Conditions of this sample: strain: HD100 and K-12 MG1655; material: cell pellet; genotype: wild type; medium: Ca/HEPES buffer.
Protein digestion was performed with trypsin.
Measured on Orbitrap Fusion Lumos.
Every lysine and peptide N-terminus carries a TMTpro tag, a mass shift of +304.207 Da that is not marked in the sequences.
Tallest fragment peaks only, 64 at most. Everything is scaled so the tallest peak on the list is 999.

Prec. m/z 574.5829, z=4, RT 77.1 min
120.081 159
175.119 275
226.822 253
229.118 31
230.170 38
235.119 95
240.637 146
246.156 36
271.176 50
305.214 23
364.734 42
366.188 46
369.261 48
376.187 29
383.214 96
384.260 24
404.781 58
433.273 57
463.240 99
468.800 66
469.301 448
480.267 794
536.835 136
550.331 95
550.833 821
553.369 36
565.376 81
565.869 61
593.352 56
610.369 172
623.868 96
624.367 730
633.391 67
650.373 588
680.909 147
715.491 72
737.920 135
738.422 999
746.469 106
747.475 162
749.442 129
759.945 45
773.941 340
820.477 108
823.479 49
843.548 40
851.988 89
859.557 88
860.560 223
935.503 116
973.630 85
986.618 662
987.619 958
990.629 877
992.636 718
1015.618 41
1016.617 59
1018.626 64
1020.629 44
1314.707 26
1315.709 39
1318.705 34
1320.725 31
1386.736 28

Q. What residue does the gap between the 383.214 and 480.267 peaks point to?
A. A difference of 97.053 is observed; it matches proline (P), residue mass 97.053.

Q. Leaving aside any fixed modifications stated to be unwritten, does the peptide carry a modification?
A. Nope.

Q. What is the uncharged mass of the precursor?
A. First m/z − 1.00728, then × 4: 2294.302 Da.

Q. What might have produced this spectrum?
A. KAEYFLDAVGIPHAR 99%

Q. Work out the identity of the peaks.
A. {"175.119": "y1", "246.156": "y2", "383.214": "y3", "480.267": "y4", "240.637": "y4++", "593.352": "y5", "650.373": "y6", "749.442": "y7", "820.477": "y8", "935.503": "y9", "369.261": "b1++", "404.781": "b2++", "469.301": "b3++", "550.833": "b4++", "624.367": "b5++", "680.909": "b6++", "738.422": "b7++", "773.941": "b8++", "823.479": "b9++", "851.988": "b10++", "366.188": "y3-NH3", "463.240": "y4-NH3", "229.118": "LD internal", "235.119": "PH internal", "376.187": "FLD internal", "120.081": "imm F", "305.214": "intact tag"}

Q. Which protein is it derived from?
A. ABC transporter, ATP-binding protein (Bd3807, Q6MGW2), residues 119 to 133.

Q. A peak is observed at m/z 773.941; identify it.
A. The ion observed at m/z 773.941 is b8++. It represents the first 8 residues (KAEYFLDA), charge 2+.